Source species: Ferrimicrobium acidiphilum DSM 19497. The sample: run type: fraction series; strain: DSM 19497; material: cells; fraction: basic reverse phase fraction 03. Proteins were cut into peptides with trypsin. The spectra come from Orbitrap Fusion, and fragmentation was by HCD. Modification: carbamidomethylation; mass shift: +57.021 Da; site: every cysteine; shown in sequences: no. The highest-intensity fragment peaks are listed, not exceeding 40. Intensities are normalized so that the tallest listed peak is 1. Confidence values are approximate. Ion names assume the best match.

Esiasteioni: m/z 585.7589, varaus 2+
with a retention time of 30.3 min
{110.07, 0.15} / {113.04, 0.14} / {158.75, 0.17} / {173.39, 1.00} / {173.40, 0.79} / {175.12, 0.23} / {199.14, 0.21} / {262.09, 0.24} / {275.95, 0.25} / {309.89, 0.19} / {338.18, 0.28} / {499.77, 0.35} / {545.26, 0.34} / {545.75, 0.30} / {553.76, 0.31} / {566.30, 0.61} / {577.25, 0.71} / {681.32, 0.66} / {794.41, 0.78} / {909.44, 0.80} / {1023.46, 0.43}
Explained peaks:
- y1 +R, 175.12
- y2 +Y, 338.18
- y4 +DL, 566.30
- y5 +D, 681.32
- y6 +L, 794.41
- y7 +D, 909.44
- y8 +N, 1023.46
- b2 +M[Oxidation]N, 262.09
- precursor-CH4SO++, 553.76
- precursor-NH3++, 577.25
Rank 1: M[Oxidation]NDLDDLYR
Chance of being right: 0.99
Modified residues: oxidation on M1
Elemental formula: C48H75N13O19S
Theoretical neutral mass: 1169.5023 Da
Intensity explained: 56%
Bonds covered: 7 of 8
Organism: Ferrimicrobium acidiphilum
Neutral mass: 1169.503 Da